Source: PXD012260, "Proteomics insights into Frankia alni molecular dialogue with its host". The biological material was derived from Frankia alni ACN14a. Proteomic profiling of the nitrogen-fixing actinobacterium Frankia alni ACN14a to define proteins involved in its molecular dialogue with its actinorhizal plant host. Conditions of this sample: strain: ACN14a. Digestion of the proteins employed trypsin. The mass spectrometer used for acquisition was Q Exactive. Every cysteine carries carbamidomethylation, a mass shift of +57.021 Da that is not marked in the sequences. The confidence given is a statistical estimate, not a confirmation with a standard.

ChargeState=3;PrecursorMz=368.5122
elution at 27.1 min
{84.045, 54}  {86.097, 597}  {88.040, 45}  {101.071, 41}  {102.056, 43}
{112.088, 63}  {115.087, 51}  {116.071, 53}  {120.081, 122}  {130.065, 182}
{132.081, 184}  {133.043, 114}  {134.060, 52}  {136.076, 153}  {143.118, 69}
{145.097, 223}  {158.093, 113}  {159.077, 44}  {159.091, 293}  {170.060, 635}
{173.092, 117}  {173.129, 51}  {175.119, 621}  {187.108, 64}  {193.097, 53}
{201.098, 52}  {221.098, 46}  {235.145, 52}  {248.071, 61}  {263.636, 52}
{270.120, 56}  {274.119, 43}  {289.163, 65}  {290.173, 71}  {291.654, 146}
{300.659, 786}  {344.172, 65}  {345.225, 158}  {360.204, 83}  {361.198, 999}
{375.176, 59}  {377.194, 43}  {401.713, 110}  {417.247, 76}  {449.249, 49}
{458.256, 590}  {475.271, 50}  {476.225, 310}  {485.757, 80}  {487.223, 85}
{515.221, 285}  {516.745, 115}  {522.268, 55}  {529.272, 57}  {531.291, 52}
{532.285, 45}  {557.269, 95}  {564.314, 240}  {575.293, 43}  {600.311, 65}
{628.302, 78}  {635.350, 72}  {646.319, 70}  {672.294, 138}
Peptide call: ADRDGLDWR
P(correct): 99%
Modifications: none
Molecular formula: C46H70N16O16
Mass error: -0.7 ppm
Backbone bonds with an ion: 5 of 8
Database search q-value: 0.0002
Protein's organism: Frankia alni
Order not fixed by the main ion series: D2-G5
Labelled peaks: y1 175.12, y2 361.20, y3 476.23, y8^2+ 516.75, b5 515.22, b6 628.30, y1-NH3 158.09, y2-NH3 344.17, a2 159.08, a5 487.22, a6 600.31, imm(L/I) 86.10, imm(D) 88.04, imm(R-NH3) 112.09, imm(W) 159.09